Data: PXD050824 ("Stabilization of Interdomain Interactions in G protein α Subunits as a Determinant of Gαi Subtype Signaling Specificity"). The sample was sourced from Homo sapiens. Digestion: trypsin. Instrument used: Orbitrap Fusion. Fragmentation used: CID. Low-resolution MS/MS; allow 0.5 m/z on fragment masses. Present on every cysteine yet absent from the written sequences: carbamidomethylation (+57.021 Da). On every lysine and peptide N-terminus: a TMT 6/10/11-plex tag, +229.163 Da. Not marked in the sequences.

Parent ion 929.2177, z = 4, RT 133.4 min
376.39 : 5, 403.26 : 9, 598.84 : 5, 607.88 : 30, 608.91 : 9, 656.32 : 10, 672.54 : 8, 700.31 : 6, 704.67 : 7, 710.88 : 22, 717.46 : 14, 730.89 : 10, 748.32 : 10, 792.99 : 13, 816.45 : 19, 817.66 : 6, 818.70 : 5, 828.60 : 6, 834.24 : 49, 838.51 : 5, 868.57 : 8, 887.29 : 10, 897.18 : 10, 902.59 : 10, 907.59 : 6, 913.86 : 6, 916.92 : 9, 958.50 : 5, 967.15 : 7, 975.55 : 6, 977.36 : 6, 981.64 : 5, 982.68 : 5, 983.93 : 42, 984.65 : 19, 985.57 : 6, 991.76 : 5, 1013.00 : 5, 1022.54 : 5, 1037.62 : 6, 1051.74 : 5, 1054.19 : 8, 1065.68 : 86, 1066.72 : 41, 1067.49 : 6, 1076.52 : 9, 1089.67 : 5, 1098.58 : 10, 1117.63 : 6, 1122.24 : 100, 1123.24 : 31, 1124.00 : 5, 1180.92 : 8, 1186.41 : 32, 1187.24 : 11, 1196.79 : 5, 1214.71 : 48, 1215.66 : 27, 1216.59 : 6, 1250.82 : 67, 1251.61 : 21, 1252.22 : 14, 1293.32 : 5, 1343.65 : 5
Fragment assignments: 403.26: y3 +DLR, 717.46: y6 +NSL, 816.45: y7 +V, 1117.63: y10 +SDV, 1214.71: y11 +P, 607.88: y11++, 1343.65: y12 +E, 792.99: y14++ +IQ, 983.93: b15++, 1065.68: b16++ +Y, 1122.24: b17++ +I, 1186.41: b18++ +Q, 1250.82: b19++ +E, 1196.79: y11-H2O, 672.54: y12++ or b4-NH3, 1215.66: y11 13C
Call: NM[Oxidation]VVNQAQSCPEHIIYIQEPSDVVNSLDLR
Certainty: fairly confident
Elemental formula: C156[13C]4H258N43[15N]O53S2; Calculated mass: 3712.8392 Da; Cleavages seen: 9 of 29; Protein: Integrin alpha-2 (ITGA2, P17301); Residues: 728-757